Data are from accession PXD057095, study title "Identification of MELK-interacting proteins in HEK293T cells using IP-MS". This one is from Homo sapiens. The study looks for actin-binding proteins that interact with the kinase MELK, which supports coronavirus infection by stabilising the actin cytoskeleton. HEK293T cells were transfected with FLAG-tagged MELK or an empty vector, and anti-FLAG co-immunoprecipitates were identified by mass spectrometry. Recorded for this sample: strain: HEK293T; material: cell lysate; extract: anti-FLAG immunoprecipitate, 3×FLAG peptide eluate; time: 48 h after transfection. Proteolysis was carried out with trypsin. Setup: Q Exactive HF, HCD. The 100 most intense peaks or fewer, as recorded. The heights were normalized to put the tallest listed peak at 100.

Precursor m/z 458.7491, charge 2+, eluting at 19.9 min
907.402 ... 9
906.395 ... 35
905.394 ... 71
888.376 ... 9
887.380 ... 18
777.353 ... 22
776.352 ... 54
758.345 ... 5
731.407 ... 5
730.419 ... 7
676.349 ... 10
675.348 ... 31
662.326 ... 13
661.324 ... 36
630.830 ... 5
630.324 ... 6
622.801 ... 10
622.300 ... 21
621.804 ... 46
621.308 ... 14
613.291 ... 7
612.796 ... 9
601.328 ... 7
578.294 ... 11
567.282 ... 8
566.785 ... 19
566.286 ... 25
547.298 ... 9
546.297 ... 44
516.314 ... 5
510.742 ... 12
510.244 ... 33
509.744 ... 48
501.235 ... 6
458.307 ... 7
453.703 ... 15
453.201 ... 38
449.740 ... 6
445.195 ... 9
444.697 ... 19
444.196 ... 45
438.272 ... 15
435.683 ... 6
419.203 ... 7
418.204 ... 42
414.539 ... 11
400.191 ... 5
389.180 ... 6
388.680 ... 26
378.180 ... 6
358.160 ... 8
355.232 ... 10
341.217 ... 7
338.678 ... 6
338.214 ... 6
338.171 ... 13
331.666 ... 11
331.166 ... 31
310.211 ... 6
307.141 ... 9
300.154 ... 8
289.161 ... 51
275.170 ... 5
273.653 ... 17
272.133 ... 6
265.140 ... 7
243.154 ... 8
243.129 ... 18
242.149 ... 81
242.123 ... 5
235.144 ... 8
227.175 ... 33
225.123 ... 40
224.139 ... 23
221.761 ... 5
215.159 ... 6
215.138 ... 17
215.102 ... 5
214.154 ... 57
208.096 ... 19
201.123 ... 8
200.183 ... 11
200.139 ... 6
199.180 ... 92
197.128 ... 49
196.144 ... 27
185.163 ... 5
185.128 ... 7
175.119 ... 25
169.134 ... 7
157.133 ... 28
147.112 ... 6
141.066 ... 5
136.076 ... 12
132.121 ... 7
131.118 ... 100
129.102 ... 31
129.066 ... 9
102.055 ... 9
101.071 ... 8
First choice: QLPSLAC[Carbamidomethyl]K
ID confidence: 99%
PTMs: carbamidomethylation on C7
Elemental formula: C39H69N11O12S
Calculated mass: 915.4848 Da
Share of listed intensity explained: 17%
Bonds covered: 5 of 7
Taxon: Homo sapiens
Observed mass: 915.484 Da
Residues whose order the peaks leave open: Q1-L2, S4-L5
Assigned peaks: b2 = 242.15, a2 = 214.15, b2-NH3 = 225.12, y6 = 675.35, y1-H2O = 129.10, b2-H2O = 224.14, y5 = 578.29, y6 M+1 = 676.35, y2 = 307.14, b2 M+1 = 243.15, a1 = 101.07, y1 = 147.11, precursor-H2O²⁺ = 449.74, a2 M+1 = 215.16, y3 = 378.18